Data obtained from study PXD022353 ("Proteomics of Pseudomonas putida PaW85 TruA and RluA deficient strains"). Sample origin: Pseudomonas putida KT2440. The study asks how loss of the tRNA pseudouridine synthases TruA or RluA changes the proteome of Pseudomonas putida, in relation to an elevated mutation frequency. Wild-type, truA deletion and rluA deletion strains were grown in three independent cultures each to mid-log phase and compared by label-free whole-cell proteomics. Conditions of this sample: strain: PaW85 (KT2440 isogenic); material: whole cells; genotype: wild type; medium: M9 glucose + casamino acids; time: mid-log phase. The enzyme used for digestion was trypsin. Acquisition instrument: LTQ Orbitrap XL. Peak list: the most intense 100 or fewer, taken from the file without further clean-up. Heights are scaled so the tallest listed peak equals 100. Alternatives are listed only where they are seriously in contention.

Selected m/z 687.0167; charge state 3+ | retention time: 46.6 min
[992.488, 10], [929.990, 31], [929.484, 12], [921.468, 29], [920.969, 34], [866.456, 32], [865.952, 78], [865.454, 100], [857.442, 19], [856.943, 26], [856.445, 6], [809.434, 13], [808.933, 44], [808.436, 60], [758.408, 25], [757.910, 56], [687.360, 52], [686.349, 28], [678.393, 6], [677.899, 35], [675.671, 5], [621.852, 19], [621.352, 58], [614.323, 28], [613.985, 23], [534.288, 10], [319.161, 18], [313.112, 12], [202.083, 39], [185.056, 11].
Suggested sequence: SNQNTC[Carbamidomethyl]INQRPLVSKGDK
Match probability: 0.90
Other candidates: none close
Monoisotopic mass: 2058.0276 Da
Explained intensity: 80%
Bond coverage: 8 of 17
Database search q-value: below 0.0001
Protein match: DNA-directed RNA polymerase subunit beta (rpoB, Q88QP2)
Species: Pseudomonas putida
What each peak is:
y3: 319.16
y5: 534.29
y11^2: 621.35
y12^2: 677.90
y13^2: 757.91
y14^2: 808.44
y15^2: 865.45
y16^2: 929.48
b2: 202.08
y15-H2O^2: 856.45
y15-NH3^2: 856.94
y16-NH3^2: 920.97
b2-NH3: 185.06
b3-NH3: 313.11
y11^2 13C: 621.85
y13^2 13C: 758.41
y14^2 13C: 808.93
y14^2 13C2: 809.43
y15-NH3^2 13C: 857.44
y15^2 13C: 865.95
y15^2 13C2: 866.46
y16-NH3^2 13C: 921.47